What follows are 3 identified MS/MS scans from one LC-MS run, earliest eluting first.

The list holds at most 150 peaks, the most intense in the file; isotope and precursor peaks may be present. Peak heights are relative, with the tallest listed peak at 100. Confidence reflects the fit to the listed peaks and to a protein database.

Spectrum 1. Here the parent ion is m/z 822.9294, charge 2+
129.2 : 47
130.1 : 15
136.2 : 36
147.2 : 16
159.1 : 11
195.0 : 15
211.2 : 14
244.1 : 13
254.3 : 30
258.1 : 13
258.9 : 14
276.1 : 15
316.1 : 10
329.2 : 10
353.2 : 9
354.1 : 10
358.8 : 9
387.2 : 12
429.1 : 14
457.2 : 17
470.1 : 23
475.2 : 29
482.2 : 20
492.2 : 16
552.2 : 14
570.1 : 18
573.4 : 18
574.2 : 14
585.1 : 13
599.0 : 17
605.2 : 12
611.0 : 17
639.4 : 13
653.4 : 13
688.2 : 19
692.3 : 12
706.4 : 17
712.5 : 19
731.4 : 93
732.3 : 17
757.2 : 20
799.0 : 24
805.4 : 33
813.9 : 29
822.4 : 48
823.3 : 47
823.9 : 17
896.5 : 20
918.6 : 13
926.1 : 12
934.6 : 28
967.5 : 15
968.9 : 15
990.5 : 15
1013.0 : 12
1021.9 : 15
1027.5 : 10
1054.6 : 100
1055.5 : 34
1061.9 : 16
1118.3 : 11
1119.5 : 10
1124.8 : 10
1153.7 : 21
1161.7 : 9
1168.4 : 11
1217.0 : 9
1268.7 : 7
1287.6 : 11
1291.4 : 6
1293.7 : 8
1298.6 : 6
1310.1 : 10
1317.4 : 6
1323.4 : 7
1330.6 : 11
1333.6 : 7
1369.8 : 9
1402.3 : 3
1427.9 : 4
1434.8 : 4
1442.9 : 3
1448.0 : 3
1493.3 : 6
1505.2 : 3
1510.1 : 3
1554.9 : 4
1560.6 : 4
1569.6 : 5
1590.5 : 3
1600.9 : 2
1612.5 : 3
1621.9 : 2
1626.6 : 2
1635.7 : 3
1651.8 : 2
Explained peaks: y1-18 at 129.2 | y1 at 147.2 | b2-18 at 258.1 | b2-17 at 258.9 | b2 at 276.1 | b4-17 at 475.2 | b4 at 492.2 | b5-18 at 573.4 | b6 at 688.2 | y7 at 731.4 | y7 13C at 732.3 | parent-18^2+ at 813.9 | b8-18 at 896.5 | y10 at 1054.6 | y10 13C at 1055.5 | y11 at 1153.7 | y12 at 1268.7 | y13 at 1369.8
Call: QM[Oxidation]TDVPLIPASDTLK
Conf.: confident
PTMs: oxidation on M2; Error: +0.1 ppm; Explained intensity: 35%; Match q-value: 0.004; Order not shown by the fragments: Q1-M2, P9-L14

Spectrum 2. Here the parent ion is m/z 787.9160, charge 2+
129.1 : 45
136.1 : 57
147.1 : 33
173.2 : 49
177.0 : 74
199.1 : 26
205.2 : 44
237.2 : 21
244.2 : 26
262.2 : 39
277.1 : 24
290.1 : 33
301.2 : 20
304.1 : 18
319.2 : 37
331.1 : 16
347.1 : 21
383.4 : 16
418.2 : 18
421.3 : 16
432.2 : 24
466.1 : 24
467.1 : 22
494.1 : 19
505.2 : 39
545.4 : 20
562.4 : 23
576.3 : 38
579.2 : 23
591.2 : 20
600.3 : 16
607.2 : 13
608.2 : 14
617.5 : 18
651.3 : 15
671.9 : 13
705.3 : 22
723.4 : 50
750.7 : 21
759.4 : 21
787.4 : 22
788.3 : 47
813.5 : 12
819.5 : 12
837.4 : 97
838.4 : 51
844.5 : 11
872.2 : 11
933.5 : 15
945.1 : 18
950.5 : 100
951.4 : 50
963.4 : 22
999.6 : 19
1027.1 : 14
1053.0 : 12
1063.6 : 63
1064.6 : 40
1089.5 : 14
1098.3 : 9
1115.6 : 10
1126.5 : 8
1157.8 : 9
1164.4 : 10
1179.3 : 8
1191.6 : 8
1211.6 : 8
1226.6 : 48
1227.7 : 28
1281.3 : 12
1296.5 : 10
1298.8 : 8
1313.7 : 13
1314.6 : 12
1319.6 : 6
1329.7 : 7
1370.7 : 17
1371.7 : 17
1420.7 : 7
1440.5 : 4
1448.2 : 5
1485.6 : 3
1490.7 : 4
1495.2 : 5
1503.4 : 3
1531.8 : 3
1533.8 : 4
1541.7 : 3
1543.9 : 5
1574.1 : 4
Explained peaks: y1-18 at 129.1 | imm(Y) at 136.1 | y1 at 147.1 | a2 at 177.0 | b2 at 205.2 | b3 at 262.2 | y3-18 at 301.2 | y3 at 319.2 | b4-18 at 331.1 | y4 at 418.2 | b5-18 at 494.1 | y5 at 505.2 | y6 at 576.3 | b6-18 at 607.2 | y7-18 at 705.3 | y7 at 723.4 | y14^2+ at 759.4 | y8 at 837.4 | y8 13C at 838.4 | y9-17 at 933.5 | y9 at 950.5 | y9 13C at 951.4 | b9 at 999.6 | y10 at 1063.6 | y10 13C at 1064.6 | y11 at 1226.6 | y11 13C at 1227.7 | y12 at 1313.7 | y12 13C at 1314.6 | y13 at 1370.7 | y13 13C at 1371.7
Call: GFGSYLLNFASVATK
Conf.: confident
PTMs: none; Error: +2.2 ppm; Explained intensity: 57%; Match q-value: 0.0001; Order not shown by the fragments: A13-T14

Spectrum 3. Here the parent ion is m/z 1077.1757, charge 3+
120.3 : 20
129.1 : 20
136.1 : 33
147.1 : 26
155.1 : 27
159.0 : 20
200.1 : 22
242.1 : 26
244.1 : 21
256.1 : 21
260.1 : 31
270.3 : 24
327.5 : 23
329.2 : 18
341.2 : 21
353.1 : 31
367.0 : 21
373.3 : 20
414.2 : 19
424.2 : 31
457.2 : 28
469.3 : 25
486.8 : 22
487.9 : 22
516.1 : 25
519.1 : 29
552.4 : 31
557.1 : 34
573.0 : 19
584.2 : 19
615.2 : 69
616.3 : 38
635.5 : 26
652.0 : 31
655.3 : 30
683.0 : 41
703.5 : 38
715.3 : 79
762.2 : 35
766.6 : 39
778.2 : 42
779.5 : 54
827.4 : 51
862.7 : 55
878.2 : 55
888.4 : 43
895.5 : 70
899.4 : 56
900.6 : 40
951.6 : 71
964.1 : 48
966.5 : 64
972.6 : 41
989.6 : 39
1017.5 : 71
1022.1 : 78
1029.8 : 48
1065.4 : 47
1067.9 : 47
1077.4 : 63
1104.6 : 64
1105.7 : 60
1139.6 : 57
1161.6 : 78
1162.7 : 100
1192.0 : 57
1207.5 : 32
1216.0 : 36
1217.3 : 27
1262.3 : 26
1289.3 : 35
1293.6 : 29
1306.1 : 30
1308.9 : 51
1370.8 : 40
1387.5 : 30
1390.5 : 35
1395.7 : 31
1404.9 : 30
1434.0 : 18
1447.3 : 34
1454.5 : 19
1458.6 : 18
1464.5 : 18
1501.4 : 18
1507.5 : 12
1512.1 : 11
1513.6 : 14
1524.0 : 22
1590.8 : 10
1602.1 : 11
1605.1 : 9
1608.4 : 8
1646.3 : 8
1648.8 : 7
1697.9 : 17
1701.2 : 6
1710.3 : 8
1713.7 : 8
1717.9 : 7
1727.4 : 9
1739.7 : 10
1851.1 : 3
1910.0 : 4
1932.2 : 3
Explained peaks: y1-18 at 129.1 | imm(Y) at 136.1 | y1 at 147.1 | a2 at 200.1 | y2-18 at 242.1 | y2 at 260.1 | b3 at 329.2 | y3 at 373.3 | y6 at 615.2 | y13^2+ at 655.3 | b6 at 715.3 | b8 at 899.4 | y11 at 1104.6 | y12 at 1161.6 | a11 at 1293.6 | y16-18 at 1590.8
Call: INTEEQLAQYMNDAGNEFGPGTAYGNALIK
Conf.: probable
PTMs: none; Error: +0.6 ppm; Explained intensity: 18%; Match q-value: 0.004; Order not shown by the fragments: I1-T3, E4-Q6, L7-A8, Q9-E17, P20-Y24, G25-A27

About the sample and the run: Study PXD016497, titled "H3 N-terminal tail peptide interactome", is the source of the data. Sample source (organism): Xenopus laevis. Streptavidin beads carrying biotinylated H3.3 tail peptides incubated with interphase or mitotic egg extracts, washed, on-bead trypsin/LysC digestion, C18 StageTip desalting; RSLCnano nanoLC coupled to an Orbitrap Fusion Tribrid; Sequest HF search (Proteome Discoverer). Recorded for this sample: material: egg extract; extract: biotinylated H3.3 N-terminal tail peptide pull-down, streptavidin beads. Peptides were generated by digestion with trypsin. The method of fragmentation was HCD. Fragment tolerance: 0.5 m/z.